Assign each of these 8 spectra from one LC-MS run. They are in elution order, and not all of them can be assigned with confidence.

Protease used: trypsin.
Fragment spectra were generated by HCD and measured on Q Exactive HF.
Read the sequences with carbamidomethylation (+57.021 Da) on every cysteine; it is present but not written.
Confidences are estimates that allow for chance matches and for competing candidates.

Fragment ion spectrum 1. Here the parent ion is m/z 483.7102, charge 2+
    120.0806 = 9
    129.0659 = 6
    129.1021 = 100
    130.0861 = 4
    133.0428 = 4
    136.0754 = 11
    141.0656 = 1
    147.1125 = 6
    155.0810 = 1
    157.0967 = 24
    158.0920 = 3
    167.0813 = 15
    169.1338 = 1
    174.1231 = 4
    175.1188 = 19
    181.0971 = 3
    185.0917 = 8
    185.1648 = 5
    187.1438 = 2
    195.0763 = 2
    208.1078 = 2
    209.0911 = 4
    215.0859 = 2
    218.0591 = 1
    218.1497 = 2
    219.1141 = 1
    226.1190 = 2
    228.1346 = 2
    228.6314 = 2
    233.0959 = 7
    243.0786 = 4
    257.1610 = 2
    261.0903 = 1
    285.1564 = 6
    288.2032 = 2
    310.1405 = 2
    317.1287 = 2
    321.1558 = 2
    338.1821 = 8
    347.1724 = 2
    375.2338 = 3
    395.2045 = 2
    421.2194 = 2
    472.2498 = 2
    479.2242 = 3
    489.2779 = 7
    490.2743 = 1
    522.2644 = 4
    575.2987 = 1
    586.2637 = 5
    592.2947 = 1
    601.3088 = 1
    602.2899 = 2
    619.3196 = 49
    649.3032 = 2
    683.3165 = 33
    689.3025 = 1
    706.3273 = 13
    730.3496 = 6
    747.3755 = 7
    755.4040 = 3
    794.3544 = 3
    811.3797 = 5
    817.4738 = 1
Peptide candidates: {"EMGCNSIR": "90%"}
Molecular formula: C36H63N13O14S2
Share of listed intensity explained: 15%
Cleavages seen: 6 of 7
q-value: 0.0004
Peak identities: {"133.04": "Imm-C(cam)", "158.09": "y(1)-NH3", "175.12": "y(1)", "233.10": "a(2)", "243.08": "b(2)-H2O", "261.09": "b(2)", "288.20": "y(2)", "375.23": "y(3)", "472.25": "y(4)-NH3", "489.28": "y(4)", "649.30": "y(5)", "689.30": "y(6)-NH3", "706.33": "y(6)"}

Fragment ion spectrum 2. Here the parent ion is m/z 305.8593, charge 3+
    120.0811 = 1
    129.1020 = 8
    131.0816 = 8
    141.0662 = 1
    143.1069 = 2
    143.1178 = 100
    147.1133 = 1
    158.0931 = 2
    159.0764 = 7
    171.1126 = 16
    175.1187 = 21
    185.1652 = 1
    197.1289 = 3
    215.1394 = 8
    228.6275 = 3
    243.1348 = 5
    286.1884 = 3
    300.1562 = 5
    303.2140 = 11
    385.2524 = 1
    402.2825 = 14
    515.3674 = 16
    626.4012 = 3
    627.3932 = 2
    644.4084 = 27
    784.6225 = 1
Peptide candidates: {"TGIEIVKR": "99%"}
Molecular formula: C40H74N12O12
Share of listed intensity explained: 92%
Cleavages seen: 6 of 7
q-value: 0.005
Peak identities: {"131.08": "a(2)", "141.07": "b(2)-H2O", "143.12": "int. GI-CO", "158.09": "y(1)-NH3", "159.08": "b(2)", "171.11": "int. GI", "175.12": "y(1)", "215.14": "int. IE-CO", "243.13": "int. IE", "286.19": "y(2)-NH3", "300.16": "int. GIE", "303.21": "y(2)", "385.25": "y(3)-NH3", "402.28": "y(3)", "515.37": "y(4)", "626.40": "y(5)-H2O", "644.41": "y(5)"}

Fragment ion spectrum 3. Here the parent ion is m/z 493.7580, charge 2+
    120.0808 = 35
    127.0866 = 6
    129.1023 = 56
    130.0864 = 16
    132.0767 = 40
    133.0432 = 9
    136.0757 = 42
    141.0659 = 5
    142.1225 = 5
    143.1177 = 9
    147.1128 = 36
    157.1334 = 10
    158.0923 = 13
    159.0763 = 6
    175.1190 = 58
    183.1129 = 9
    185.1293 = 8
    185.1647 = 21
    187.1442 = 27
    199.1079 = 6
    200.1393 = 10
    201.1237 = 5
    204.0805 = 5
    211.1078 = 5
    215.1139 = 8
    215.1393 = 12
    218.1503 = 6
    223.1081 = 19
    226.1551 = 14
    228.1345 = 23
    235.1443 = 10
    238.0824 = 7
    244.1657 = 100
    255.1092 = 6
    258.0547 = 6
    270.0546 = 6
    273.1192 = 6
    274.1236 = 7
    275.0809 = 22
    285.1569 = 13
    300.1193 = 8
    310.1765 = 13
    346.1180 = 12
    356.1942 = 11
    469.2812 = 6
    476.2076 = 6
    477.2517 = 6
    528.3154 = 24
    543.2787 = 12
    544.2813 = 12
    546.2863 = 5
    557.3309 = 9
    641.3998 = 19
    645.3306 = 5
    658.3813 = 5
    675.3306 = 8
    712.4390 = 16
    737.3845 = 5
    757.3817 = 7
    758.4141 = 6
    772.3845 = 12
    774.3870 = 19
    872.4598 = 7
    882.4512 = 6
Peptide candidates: {"NCAIGNIPK": "99%"}
Molecular formula: C41H71N13O13S
Share of listed intensity explained: 38%
Cleavages seen: 6 of 8
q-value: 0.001
Peak identities: {"129.10": "y(1)-H2O", "130.09": "y(1)-NH3", "133.04": "Imm-C(cam)", "147.11": "y(1)", "226.16": "y(2)-H2O", "244.17": "y(2)", "258.05": "b(2)-NH3", "275.08": "b(2)", "285.16": "int. IGN", "346.12": "b(3)", "356.19": "int. AIGN", "528.32": "y(5)", "641.40": "y(6)", "712.44": "y(7)", "872.46": "y(8)"}

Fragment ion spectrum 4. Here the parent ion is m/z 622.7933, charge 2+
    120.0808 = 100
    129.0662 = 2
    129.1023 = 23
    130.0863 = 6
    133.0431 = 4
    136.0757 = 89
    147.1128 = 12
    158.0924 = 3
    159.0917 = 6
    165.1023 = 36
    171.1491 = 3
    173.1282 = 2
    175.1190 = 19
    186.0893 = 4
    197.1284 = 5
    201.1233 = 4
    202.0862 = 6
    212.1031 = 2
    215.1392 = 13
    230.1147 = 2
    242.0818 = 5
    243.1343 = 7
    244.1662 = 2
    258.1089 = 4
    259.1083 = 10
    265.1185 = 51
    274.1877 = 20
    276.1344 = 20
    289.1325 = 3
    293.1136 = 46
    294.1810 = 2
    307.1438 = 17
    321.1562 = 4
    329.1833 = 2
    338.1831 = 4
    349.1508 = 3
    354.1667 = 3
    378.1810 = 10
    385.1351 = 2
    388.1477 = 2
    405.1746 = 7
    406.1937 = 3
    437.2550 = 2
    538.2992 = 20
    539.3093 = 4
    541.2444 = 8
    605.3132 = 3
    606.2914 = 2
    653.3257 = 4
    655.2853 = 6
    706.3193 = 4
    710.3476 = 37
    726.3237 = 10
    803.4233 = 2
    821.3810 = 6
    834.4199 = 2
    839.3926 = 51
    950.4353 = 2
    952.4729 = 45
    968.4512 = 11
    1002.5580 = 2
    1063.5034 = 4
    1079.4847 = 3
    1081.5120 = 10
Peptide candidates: {"YEIEGDTVYR": "99%"}
Molecular formula: C55H81N13O20
Share of listed intensity explained: 53%
Cleavages seen: 9 of 9
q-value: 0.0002
Peak identities: {"136.08": "Imm-Y", "158.09": "y(1)-NH3", "173.13": "int. TV-CO", "175.12": "y(1)", "201.12": "int. TV", "215.14": "int. EI-CO", "243.13": "int. EI", "265.12": "a(2)", "293.11": "b(2)", "321.16": "y(2)-NH3", "338.18": "y(2)", "406.19": "b(3)", "437.26": "y(3)", "538.30": "y(4)", "653.33": "y(5)", "710.35": "y(6)", "821.38": "y(7)-H2O", "839.39": "y(7)", "952.47": "y(8)", "1063.50": "y(9)-H2O", "1081.51": "y(9)"}

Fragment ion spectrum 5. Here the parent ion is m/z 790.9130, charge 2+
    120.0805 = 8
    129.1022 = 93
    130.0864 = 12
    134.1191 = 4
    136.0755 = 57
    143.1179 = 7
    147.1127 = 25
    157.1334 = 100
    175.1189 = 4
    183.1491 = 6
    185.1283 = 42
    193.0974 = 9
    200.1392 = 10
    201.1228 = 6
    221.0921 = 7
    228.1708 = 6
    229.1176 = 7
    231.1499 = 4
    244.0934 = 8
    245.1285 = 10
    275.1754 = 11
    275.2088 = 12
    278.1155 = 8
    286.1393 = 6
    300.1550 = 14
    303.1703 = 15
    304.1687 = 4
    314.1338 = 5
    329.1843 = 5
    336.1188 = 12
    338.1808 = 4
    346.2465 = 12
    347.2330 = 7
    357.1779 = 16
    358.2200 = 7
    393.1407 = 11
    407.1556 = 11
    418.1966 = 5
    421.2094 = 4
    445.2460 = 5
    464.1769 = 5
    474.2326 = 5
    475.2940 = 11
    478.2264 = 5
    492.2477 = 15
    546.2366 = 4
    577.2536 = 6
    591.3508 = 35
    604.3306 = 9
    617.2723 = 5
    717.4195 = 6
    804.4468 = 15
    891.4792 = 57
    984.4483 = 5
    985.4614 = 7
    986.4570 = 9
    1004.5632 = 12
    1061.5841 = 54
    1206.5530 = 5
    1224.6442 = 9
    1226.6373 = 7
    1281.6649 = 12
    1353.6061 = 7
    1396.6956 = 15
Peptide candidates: {"ALDGYGISSLEEAKK": "99%"}
Molecular formula: C69H113N17O25
Share of listed intensity explained: 73%
Cleavages seen: 13 of 14
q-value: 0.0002
Peak identities: {"129.10": "y(1)-H2O", "130.09": "y(1)-NH3", "136.08": "Imm-Y", "147.11": "y(1)", "157.13": "a(2)", "185.13": "b(2)", "193.10": "int. GY-CO", "200.14": "int. AK", "201.12": "int. IS", "221.09": "int. GY", "229.12": "int. LD", "275.21": "y(2)", "278.12": "int. GYG", "286.14": "int. LDG", "300.16": "b(3)", "329.18": "a(4)", "336.12": "int. DGY", "346.25": "y(3)", "357.18": "b(4)", "393.14": "int. DGYG", "421.21": "int. YGIS", "475.29": "y(4)", "577.25": "b(6)", "604.33": "y(5)", "717.42": "y(6)", "804.45": "y(7)", "891.48": "y(8)", "1004.56": "y(9)", "1061.58": "y(10)", "1224.64": "y(11)", "1281.66": "y(12)", "1396.70": "y(13)"}

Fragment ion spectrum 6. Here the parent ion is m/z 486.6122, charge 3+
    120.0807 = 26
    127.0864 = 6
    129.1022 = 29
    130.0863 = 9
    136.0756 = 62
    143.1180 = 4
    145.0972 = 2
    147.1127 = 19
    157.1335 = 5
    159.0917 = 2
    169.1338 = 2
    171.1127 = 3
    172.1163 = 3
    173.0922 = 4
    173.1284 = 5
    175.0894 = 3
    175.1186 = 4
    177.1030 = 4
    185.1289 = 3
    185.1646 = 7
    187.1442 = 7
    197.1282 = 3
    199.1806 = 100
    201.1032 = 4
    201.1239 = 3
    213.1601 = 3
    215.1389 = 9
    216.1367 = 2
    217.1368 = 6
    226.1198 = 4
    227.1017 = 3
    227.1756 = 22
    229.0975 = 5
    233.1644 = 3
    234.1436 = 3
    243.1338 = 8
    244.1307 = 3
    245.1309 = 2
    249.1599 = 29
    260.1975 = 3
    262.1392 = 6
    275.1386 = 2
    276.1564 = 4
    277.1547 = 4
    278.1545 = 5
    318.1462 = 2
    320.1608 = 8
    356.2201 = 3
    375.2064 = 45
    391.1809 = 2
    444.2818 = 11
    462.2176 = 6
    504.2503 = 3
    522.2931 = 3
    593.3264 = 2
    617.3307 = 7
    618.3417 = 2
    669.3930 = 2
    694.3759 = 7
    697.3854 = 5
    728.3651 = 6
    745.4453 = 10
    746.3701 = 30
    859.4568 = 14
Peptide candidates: none found

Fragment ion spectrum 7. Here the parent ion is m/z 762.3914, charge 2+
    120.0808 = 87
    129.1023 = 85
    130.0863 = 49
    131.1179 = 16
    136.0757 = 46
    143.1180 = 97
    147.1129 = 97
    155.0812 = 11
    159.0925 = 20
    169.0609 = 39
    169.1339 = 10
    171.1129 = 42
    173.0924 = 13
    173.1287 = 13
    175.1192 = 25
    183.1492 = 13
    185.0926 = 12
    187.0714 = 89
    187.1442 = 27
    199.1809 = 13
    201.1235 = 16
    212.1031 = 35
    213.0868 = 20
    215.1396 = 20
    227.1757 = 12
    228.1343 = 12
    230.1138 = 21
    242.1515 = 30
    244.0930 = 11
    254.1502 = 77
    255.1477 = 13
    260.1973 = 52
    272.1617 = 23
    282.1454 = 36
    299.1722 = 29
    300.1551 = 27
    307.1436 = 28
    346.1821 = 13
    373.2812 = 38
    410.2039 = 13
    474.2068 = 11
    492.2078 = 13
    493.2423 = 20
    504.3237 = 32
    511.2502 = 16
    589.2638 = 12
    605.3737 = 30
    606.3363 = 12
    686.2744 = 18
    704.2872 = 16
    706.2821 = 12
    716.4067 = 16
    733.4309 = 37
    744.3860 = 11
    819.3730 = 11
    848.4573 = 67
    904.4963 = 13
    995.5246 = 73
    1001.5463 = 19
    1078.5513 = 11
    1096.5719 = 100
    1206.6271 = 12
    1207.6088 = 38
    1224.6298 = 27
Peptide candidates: {"EGIQTFDQTMLLK": "99%"}
Molecular formula: C67H110N16O22S
Share of listed intensity explained: 71%
Cleavages seen: 11 of 12
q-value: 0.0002
Peak identities: {"120.08": "Imm-F", "129.10": "y(1)-H2O", "130.09": "y(1)-NH3", "143.12": "int. GI-CO", "147.11": "y(1)", "169.06": "b(2)-H2O", "171.11": "int. GI", "187.07": "b(2)", "199.18": "int. LL-CO", "212.10": "int. QT-H2O", "227.18": "int. LL", "230.11": "int. QT", "242.15": "int. IQ", "244.09": "int. DQ", "260.20": "y(2)", "272.16": "a(3)", "282.15": "b(3)-H2O", "299.17": "int. GIQ", "300.16": "b(3)", "346.18": "int. TML", "373.28": "y(3)", "410.20": "b(4)-H2O", "492.21": "int. QTFD", "504.32": "y(4)", "511.25": "b(5)-H2O", "605.37": "y(5)", "716.41": "y(6)-NH3", "733.43": "y(6)", "848.46": "y(7)", "995.52": "y(8)", "1096.57": "y(9)", "1206.63": "y(10)-H2O", "1207.61": "y(10)-NH3", "1224.63": "y(10)"}

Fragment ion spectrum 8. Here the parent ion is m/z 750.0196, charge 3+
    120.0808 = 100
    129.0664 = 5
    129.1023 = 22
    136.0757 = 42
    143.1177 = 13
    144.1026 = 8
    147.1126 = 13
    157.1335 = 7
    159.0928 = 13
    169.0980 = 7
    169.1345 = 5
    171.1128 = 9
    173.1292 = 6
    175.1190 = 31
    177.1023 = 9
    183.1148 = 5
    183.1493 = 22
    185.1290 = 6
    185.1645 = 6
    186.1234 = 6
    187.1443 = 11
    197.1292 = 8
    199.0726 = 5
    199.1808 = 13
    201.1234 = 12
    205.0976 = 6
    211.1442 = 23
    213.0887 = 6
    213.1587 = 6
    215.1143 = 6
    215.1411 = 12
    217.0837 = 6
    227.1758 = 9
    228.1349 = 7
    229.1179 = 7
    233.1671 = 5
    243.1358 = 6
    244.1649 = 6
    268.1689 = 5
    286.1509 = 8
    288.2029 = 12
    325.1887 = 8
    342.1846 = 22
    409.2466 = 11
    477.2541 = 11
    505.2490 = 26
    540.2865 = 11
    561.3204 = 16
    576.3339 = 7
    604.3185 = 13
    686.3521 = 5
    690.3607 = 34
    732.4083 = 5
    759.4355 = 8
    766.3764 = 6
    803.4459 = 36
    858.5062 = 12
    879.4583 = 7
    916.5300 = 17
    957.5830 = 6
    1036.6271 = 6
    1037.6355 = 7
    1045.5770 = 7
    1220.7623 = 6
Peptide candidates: {"FGFNAMEMTSSEIIECLLR": "90%"}
Molecular formula: C97H154N24O31S3
Share of listed intensity explained: 33%
Cleavages seen: 8 of 18
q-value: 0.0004
Peak identities: {"120.08": "Imm-F", "175.12": "y(1)", "177.10": "a(2)", "205.10": "b(2)", "288.20": "y(2)", "561.32": "y(4)", "690.36": "y(5)", "803.45": "y(6)", "916.53": "y(7)", "1045.58": "y(8)"}